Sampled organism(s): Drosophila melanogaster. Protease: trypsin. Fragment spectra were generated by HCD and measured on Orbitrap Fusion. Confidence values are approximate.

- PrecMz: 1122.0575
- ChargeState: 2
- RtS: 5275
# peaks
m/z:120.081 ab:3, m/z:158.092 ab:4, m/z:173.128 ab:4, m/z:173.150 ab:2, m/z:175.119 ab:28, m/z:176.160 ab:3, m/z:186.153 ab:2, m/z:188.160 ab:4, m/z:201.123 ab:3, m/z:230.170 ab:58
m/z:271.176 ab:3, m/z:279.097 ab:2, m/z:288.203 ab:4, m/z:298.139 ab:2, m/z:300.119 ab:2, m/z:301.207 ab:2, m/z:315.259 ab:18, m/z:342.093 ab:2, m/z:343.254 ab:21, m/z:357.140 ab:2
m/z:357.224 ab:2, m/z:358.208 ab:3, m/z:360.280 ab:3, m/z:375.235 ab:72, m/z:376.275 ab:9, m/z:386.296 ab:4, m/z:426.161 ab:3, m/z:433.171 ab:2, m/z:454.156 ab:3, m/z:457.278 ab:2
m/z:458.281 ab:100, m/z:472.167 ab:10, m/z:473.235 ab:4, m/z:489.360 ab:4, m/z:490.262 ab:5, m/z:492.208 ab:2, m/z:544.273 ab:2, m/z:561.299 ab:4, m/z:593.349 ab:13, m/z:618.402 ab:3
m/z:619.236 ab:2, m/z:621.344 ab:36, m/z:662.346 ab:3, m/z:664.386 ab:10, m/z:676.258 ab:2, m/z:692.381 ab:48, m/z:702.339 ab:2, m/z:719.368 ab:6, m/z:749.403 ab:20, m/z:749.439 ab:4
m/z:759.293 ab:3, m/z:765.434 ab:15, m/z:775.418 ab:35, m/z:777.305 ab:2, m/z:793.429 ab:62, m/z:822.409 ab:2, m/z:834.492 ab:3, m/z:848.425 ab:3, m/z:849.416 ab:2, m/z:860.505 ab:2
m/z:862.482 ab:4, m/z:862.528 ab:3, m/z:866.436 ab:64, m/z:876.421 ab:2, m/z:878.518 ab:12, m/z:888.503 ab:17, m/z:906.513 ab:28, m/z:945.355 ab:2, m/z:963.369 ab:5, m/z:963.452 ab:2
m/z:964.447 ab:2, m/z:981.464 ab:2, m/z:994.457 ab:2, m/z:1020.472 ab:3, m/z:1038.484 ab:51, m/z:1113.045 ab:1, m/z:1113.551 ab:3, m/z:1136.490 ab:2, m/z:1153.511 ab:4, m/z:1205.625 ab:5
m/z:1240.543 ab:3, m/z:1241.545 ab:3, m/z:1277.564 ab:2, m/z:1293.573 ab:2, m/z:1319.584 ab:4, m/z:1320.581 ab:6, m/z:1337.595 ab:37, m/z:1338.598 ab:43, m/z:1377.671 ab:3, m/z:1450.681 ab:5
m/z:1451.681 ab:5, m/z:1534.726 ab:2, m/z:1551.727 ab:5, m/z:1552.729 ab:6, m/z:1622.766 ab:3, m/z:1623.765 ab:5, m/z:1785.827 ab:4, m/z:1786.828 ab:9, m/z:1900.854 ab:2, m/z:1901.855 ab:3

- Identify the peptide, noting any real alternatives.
  [+229.1629]-LDYATIPSDGDFGTADSLR
Chance of being right: 99%

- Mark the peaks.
  m/z 175.12: y1 +R
m/z 288.20: y2 +L
m/z 375.24: y3 +S
m/z 490.26: y4 +D
m/z 561.30: y5 +A
m/z 662.35: y6 +T
m/z 719.37: y7 +G
m/z 866.44: y8 +F
m/z 981.46: y9 +D
m/z 1038.48: y10 +G
m/z 1153.51: y11 +D
m/z 1240.54: y12 +S
m/z 1337.60: y13 +P
m/z 1450.68: y14 +I
m/z 1551.73: y15 +T
m/z 1622.77: y16 +A
m/z 1785.83: y17 +Y
m/z 1900.85: y18 +D
m/z 343.25: b1 +[+229.1629]-L
m/z 458.28: b2 +D
m/z 621.34: b3 +Y
m/z 692.38: b4 +A
m/z 793.43: b5 +T
m/z 906.51: b6 +I
m/z 1205.63: b9 +PSD
m/z 1377.67: b11 +GD
m/z 158.09: y1-NH3
m/z 271.18: y2-NH3
m/z 357.22: y3-H2O
m/z 358.21: y3-NH3
m/z 473.24: y4-NH3
m/z 544.27: y5-NH3
m/z 702.34: y7-NH3
m/z 848.43: y8-H2O
m/z 849.42: y8-NH3
m/z 963.45: y9-H2O
m/z 1020.47: y10-H2O
m/z 1136.49: y11-NH3
m/z 1319.58: y13-H2O
m/z 1320.58: y13-NH3
m/z 775.42: b5-H2O
m/z 888.50: b6-H2O
m/z 315.26: a1
m/z 593.35: a3
m/z 664.39: a4
m/z 765.43: a5
m/z 878.52: a6
m/z 1113.05: prec-H2O++
m/z 1113.55: prec-NH3++
m/z 173.13: internal SL-CO
m/z 201.12: internal SL
m/z 279.10: internal DY
m/z 300.12: internal PSD
m/z 357.14: internal PSDG
m/z 472.17: internal PSDGD
m/z 619.24: internal PSDGDF
m/z 120.08: Imm-F
m/z 230.17: whole tag
m/z 964.45: y9-H2O isotope
m/z 1241.55: y12 isotope
m/z 1338.60: y13 isotope
m/z 1451.68: y14 isotope
m/z 1552.73: y15 isotope
m/z 1623.77: y16 isotope
m/z 1901.86: y18 isotope

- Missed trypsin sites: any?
  No site was missed.

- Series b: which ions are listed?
  b1, b2, b3, b4, b5, b6, b9 and b11.